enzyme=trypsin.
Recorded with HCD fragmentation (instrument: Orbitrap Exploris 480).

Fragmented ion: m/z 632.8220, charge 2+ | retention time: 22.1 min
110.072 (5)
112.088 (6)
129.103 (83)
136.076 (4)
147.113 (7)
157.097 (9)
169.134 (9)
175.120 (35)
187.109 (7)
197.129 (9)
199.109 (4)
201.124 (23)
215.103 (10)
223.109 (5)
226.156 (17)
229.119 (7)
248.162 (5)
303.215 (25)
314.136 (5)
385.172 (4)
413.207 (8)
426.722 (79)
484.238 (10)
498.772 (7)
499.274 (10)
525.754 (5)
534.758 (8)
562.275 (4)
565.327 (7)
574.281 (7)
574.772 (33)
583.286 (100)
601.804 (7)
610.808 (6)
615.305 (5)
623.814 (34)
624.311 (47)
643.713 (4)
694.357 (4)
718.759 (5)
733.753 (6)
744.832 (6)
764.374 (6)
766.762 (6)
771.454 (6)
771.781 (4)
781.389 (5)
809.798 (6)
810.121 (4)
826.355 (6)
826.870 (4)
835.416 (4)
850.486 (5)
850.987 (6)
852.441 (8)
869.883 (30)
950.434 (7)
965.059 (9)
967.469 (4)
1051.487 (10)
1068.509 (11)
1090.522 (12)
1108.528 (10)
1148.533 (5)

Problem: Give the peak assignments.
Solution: 175.12 -> y1+; 565.33 -> y4+; 694.36 -> y5+; 781.39 -> y6+; 852.44 -> y7+; 426.72 -> y7++; 967.47 -> y8+; 1068.51 -> y9+; 534.76 -> y9++; 583.29 -> y10++; 197.13 -> b2+; 413.21 -> b4+; 484.24 -> b5+; 1090.52 -> b10+; 764.37 -> y6-NH3+; 835.42 -> y7-NH3+; 950.43 -> y8-NH3+; 1051.49 -> y9-NH3+; 525.75 -> y9-H2O++; 1148.53 -> y10-NH3+; 574.28 -> y10-H2O++; 574.77 -> y10-NH3++; 169.13 -> a2+; 623.81 -> precursor-H2O++; 624.31 -> precursor-NH3++; 199.11 -> int PT; 314.14 -> int PTD; 385.17 -> int PTDA; 112.09 -> imm(R-NH3)

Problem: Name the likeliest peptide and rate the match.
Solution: VPTDASEFSRR (confidence 99%)

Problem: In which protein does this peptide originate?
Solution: Universal stress protein (DEACI_0687, A0A8S0W1W5), residues 10 to 20.